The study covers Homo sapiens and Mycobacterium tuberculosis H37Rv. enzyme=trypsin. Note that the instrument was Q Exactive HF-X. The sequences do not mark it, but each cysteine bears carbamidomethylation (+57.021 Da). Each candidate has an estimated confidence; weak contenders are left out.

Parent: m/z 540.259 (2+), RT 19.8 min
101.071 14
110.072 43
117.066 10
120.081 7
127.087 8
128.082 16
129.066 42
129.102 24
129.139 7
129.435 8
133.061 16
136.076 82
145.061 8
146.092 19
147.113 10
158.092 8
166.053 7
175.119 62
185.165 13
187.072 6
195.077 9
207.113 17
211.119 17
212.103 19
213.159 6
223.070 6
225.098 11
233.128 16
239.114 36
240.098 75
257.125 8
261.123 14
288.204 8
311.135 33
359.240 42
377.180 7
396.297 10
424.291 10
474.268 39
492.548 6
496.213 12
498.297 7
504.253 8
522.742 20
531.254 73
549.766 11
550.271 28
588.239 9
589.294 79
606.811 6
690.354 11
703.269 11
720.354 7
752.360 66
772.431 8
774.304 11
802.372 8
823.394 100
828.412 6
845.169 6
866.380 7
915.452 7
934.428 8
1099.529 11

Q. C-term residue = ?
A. The residue is arginine (R).

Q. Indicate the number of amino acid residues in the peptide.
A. Peptide length = 9 residues.

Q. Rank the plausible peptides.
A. QQAYDDAIR
Posterior probability: 99%

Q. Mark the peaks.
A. 823.39 (y7+), 136.08 (Y immonium), 589.29 (y5+), 240.10 (b2-NH3+), 531.25 (parent-H2O++), 752.36 (y6+), 175.12 (y1+), 359.24 (y3+), 474.27 (y4+), 239.11 (b2-H2O+), 311.14 (b3-NH3+), 101.07 (a1+), 774.30 (b7-H2O+), 703.27 (b6-H2O+), 588.24 (b5-H2O+), 158.09 (y1-NH3+), 288.20 (y2+), 934.43 (y8-NH3+), 257.13 (b2+), 187.07 (internal DA)

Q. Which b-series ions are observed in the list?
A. b2.

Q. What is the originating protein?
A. Cell division protein FtsX (ftsX, P9WG19, Mycobacterium tuberculosis), residues 100 to 108.

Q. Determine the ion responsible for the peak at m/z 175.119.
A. m/z 175.119 is y1+: the last residue (R), charge 1+.